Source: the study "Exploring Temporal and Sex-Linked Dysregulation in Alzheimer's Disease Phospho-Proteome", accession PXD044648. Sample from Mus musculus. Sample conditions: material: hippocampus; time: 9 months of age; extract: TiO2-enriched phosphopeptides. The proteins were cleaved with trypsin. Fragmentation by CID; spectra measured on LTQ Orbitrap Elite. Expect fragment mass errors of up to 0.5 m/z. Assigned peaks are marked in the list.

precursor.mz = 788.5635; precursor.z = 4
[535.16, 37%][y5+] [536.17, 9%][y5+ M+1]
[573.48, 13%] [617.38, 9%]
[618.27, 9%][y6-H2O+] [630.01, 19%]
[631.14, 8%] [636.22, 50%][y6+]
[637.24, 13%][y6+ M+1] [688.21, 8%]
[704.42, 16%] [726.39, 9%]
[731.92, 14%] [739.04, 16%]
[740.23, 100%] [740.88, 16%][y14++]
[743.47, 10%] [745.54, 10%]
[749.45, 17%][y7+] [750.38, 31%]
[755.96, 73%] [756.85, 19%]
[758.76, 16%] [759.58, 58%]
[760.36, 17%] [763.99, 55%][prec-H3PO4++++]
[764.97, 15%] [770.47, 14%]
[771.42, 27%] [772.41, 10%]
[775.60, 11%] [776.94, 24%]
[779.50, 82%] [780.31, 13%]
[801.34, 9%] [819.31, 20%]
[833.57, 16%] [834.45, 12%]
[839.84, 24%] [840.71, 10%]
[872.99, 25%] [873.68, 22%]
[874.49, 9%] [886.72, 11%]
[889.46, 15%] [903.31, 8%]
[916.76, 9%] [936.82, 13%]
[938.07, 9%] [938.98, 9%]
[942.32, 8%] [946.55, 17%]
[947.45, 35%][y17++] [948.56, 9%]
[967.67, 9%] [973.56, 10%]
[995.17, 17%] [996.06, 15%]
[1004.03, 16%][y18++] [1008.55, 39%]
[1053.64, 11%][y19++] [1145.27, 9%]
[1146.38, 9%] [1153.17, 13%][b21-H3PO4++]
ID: MNVPETMNEVLDMS[+79.9663]DDEGEDAITGDTDK
Match confidence: 85%
Lower-ranked matches: something else 15%
Monoisotopic mass: 3150.2240 Da
Precursor mass error: +0.3 ppm
Share of listed intensity explained: 22%
Precursor neutral mass: 3150.225 Da
Stretches of unproven order: M1-E9, D12-S14, D15-A21, G24-K28